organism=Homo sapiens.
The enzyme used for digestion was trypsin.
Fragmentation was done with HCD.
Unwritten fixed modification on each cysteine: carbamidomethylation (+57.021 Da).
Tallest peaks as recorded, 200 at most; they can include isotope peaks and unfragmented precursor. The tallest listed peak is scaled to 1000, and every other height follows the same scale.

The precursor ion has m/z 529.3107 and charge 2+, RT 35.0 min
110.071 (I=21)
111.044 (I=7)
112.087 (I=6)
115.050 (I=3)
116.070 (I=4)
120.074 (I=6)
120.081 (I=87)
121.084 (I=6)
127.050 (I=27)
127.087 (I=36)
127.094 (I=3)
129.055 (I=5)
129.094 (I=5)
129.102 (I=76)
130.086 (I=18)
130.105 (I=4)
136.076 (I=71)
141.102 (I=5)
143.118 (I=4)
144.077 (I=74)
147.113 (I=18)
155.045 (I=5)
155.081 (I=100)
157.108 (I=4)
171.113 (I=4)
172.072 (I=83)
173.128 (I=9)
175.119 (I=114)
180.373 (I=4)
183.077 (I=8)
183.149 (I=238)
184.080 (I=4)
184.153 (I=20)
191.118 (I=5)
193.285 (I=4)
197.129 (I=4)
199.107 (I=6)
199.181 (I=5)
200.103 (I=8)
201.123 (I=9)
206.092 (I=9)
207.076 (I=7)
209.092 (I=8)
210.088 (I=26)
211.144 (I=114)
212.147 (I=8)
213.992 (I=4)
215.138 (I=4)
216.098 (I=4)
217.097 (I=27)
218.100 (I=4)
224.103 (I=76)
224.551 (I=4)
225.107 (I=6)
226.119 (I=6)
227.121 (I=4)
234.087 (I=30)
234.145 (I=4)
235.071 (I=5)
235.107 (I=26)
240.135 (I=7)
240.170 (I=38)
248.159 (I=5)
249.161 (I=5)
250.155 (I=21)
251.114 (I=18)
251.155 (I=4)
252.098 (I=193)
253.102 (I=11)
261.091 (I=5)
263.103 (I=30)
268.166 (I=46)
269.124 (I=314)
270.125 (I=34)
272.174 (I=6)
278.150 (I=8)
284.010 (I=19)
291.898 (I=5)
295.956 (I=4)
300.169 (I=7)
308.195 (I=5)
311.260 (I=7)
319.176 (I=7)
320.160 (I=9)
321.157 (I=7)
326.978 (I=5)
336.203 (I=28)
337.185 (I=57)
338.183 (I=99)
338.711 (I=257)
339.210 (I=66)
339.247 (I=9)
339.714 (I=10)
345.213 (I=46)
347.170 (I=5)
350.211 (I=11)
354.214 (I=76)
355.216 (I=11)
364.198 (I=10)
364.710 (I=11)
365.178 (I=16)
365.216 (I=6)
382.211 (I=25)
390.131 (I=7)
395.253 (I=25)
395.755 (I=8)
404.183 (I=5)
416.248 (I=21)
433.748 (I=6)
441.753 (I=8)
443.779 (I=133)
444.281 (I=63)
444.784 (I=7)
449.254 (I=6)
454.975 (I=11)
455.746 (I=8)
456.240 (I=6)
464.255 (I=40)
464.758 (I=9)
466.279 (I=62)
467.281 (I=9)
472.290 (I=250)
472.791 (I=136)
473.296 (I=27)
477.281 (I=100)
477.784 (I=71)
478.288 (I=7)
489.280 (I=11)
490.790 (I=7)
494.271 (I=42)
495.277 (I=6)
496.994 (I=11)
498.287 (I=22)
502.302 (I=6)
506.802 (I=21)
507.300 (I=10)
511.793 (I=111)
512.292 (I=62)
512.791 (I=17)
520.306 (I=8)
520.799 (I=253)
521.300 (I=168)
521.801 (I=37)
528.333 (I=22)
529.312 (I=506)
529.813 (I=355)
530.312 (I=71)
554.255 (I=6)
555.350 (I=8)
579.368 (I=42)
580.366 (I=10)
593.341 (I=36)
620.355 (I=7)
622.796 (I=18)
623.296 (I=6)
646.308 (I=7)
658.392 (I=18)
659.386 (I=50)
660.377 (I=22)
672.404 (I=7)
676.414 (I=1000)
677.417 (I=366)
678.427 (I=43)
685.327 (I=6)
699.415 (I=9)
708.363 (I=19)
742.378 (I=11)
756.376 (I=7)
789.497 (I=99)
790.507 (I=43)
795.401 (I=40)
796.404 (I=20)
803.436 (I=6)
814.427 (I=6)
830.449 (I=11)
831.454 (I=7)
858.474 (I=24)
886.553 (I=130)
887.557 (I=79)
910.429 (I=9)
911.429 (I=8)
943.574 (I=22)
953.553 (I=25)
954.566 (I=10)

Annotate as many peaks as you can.
175.119 y1, 338.183 y2, 466.279 y3, 676.414 y5, 338.711 y5^2, 789.497 y6, 395.253 y6^2, 886.553 y7, 443.779 y7^2, 943.574 y8, 472.290 y8^2, 172.072 b2, 269.124 b3, 382.211 b4, 157.108 y1-H2O, 321.157 y2-NH3, 449.254 y3-NH3, 659.386 y5-NH3, 155.045 b2-NH3, 251.114 b3-H2O, 252.098 b3-NH3, 364.198 b4-H2O, 144.077 a2, 354.214 a4, 520.306 p-H2O^2, 520.799 p-NH3^2, 529.312 p^2, 127.087 internal GP-CO, 155.081 internal GP, 183.149 internal PL-CO, 211.144 internal PL, 268.166 internal GPL, 308.195 internal PLP, 365.216 internal GPLP, 502.302 internal PLKY, 112.087 immonium R-NH3, 136.076 immonium Y, 184.153 internal PL-CO+i, 212.147 internal PL+i, 253.102 b3-NH3+i, 270.125 b3+i, 339.210 y5^2+i, 339.714 y5^2+2i, 355.216 a4+i, 395.755 y6^2+i, 444.281 y7^2+i, 444.784 y7^2+2i, 467.281 y3+i, 472.791 y8^2+i, 473.296 y8^2+2i, 521.300 p-NH3^2+i, 521.801 p-NH3^2+2i, 529.813 p^2+i, 530.312 p^2+2i, 677.417 y5+i, 678.427 y5+2i, 790.507 y6+i, 887.557 y7+i

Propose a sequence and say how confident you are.
NGPLPLKYR
Conf.: 0.99

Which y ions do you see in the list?
y1, y2, y3, y5, y6, y7 and y8.

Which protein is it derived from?
Polycomb complex protein BMI-1 (BMI1, P35226), residues 218 to 226 (shared; other genes: 1).

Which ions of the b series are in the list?
b2, b3 and b4.

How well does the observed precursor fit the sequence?
The calculated value is m/z 529.3113, and the resulting error is -1.1 ppm.